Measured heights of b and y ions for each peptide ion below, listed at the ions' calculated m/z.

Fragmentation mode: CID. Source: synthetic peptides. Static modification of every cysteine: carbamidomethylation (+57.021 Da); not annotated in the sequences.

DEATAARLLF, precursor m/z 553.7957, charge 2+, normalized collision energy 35
166.086: 9 [y1]
245.077: 10 [b2]
279.170: 8 [y2]
310.200: 1 [y5²⁺]
316.114: 7 [b3]
345.719: 1 [y6²⁺]
358.172: 2 [b7²⁺]
392.254: 4 [y3]
396.242: 1 [y7²⁺]
414.714: 19 [b8²⁺]
417.162: 10 [b4]
431.761: 2 [y8²⁺]
471.256: 100 [b9²⁺]
488.199: 7 [b5]
496.282: 1 [y9²⁺]
548.355: 6 [y4]
559.236: 1 [b6]
619.393: 21 [y5]
690.430: 18 [y6]
715.337: 9 [b7]
791.477: 14 [y7]
828.421: 33 [b8]
862.515: 10 [y8]
941.505: 48 [b9]

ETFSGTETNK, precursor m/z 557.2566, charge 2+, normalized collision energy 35
231.098: 9 [b2]
261.156: 14 [y2]
325.161: 1 [y6²⁺]
362.203: 36 [y3]
368.677: 3 [y7²⁺]
378.166: 4 [b3]
442.211: 56 [y8²⁺]
465.198: 10 [b4]
491.246: 61 [y4]
522.219: 12 [b5]
592.294: 31 [y5]
623.267: 4 [b6]
649.315: 100 [y6]
736.347: 72 [y7]
752.310: 2 [b7]
853.357: 2 [b8]
883.416: 36 [y8]
967.400: 5 [b9]
984.463: 1 [y9]

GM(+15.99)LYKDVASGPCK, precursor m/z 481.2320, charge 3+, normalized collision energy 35
147.113: 5 [y1]
154.075: 1 [y2²⁺]
205.064: 12 [b2]
231.112: 3 [y4²⁺]
274.628: 30 [y5²⁺]
305.157: 4 [b5²⁺]
307.143: 3 [y2]
310.147: 20 [y6²⁺]
318.148: 12 [b3]
359.681: 9 [y7²⁺]
404.196: 41 [y3]
412.205: 40 [b7²⁺]
417.195: 10 [y8²⁺]
447.723: 97 [b8²⁺]
461.218: 57 [y4]
481.212: 1 [b4]
481.242: 1 [y9²⁺]
491.239: 9 [b9²⁺]
519.750: 23 [b10²⁺]
548.250: 100 [y5]
562.774: 22 [y10²⁺]
568.276: 4 [b11²⁺]
609.307: 5 [b5]
619.287: 73 [y6]
619.316: 73 [y11²⁺]
648.292: 12 [b12²⁺]
692.834: 4 [y12²⁺]
718.355: 4 [y7]
724.333: 11 [b6]
823.402: 18 [b7]
833.382: 3 [y8]
894.439: 14 [b8]
981.471: 1 [b9]
1038.492: 1 [b10]

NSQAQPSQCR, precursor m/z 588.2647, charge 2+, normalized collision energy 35
175.119: 2 [y1]
202.082: 1 [b2]
324.150: 2 [y5²⁺]
330.141: 8 [b3]
335.150: 10 [y2]
401.178: 26 [b4]
463.208: 5 [y3]
487.727: 14 [y8²⁺]
529.237: 35 [b5]
531.243: 5 [y9²⁺]
550.240: 10 [y4]
626.289: 1 [b6]
647.293: 100 [y5]
775.352: 25 [y6]
841.380: 3 [b8]
846.389: 20 [y7]
974.447: 2 [y8]

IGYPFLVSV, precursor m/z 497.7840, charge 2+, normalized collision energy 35
171.113: 1 [b2]
205.118: 47 [y2]
304.187: 36 [y3]
334.176: 8 [b3]
417.271: 16 [y4]
431.229: 10 [b4]
564.339: 8 [y5]
578.297: 17 [b5]
661.392: 15 [y6]
691.381: 58 [b6]
790.450: 100 [b7]
824.455: 1 [y7]
877.482: 18 [b8]
881.477: 1 [y8]

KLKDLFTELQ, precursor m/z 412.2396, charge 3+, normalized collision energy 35
147.076: 11 [y1]
242.186: 2 [b2]
243.158: 1 [b4²⁺]
260.160: 2 [y2]
299.700: 1 [b5²⁺]
370.281: 1 [b3]
373.234: 1 [b6²⁺]
389.203: 1 [y3]
485.308: 1 [b4]
488.279: 15 [b8²⁺]
490.251: 1 [y4]
497.266: 1 [y8²⁺]
544.821: 100 [b9²⁺]
553.808: 9 [y9²⁺]
598.392: 1 [b5]
637.319: 1 [y5]
745.461: 1 [b6]
750.403: 1 [y6]
846.508: 1 [b7]
865.430: 1 [y7]
975.551: 1 [b8]
1088.635: 1 [b9]
1106.609: 1 [y9]

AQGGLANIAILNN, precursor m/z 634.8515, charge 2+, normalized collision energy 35
200.103: 1 [b2]
247.104: 9 [y2]
257.124: 1 [b3]
314.146: 1 [b4]
360.188: 35 [y3]
427.230: 7 [b5]
473.272: 17 [y4]
498.267: 13 [b6]
544.309: 26 [y5]
612.310: 21 [b7]
657.393: 8 [y6]
725.394: 33 [b8]
771.436: 9 [y7]
796.431: 28 [b9]
842.473: 6 [y8]
909.515: 100 [b10]
955.557: 1 [y9]
1012.579: 1 [y10]
1022.599: 39 [b11]
1069.600: 1 [y11]
1136.642: 6 [b12]

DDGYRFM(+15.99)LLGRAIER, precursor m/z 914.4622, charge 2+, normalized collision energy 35
288.083: 1 [b3]
304.162: 1 [y2]
417.246: 1 [y3]
464.290: 1 [y8²⁺]
488.283: 2 [y4]
564.263: 1 [b9²⁺]
607.247: 1 [b5]
611.342: 1 [y10²⁺]
644.384: 1 [y5]
670.824: 1 [b11²⁺]
689.393: 4 [y11²⁺]
701.405: 1 [y6]
706.343: 1 [b12²⁺]
754.315: 1 [b6]
762.885: 1 [b13²⁺]
799.435: 100 [y13²⁺]
814.489: 1 [y7]
827.406: 46 [b14²⁺]
856.949: 93 [y14²⁺]
901.351: 1 [b7]
927.573: 1 [y8]
1014.435: 1 [b8]
1074.609: 1 [y9]
1127.519: 1 [b9]
1184.541: 1 [b10]
1221.677: 1 [y10]
1340.642: 1 [b11]
1377.778: 1 [y11]
1411.679: 1 [b12]
1524.763: 1 [b13]
1540.842: 1 [y12]
1653.805: 14 [b14]